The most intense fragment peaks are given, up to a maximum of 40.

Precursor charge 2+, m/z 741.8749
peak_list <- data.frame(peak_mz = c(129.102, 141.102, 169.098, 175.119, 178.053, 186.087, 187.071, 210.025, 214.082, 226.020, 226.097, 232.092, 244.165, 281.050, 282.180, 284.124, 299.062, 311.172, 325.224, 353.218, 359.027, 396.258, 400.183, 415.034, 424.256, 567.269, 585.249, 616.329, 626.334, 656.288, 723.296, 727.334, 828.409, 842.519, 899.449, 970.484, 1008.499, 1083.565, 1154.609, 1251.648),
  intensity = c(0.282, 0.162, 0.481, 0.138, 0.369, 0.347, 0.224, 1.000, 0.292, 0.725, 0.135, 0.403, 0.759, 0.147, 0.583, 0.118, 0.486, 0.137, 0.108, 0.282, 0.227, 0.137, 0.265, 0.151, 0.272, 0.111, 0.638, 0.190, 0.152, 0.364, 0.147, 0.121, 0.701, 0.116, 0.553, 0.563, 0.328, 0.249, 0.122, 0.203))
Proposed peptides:
1. [Carbamidomethyl]-SSPALAAPDASVDPK | uncertain
Measured neutral mass: 1481.735 Da
Assignments:
  129.102 y1-H2O
  214.082 b2-H2O
  232.092 b2
  244.165 y2
  282.180 int(PAL)
  284.124 int(APD)
  353.218 int(PALA)
  400.183 b4
  424.256 int(PALAA)
  585.249 int(PDASVD)
  616.329 y6
  626.334 y13++
  828.409 y8
  899.449 y9
  970.484 y10
  1083.565 y11
  1154.609 y12
  1251.648 y13

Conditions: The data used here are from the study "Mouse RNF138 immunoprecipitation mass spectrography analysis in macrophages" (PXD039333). Organism of origin: Mus musculus. The study asks how the E3 ubiquitin ligase RNF138 negatively regulates the inflammatory innate response in macrophages, looking for its interaction partners such as SMARCC1. RNF138 co-immunoprecipitates from mouse RAW264.7 macrophage cells were analysed in three replicates by mass spectrometry. Conditions of this sample: strain: RAW264.7; material: macrophage cells; extract: co-immunoprecipitate, in-gel tryptic digest. Proteolysis: trypsin. Fragment spectra were generated by HCD and measured on Q Exactive HF.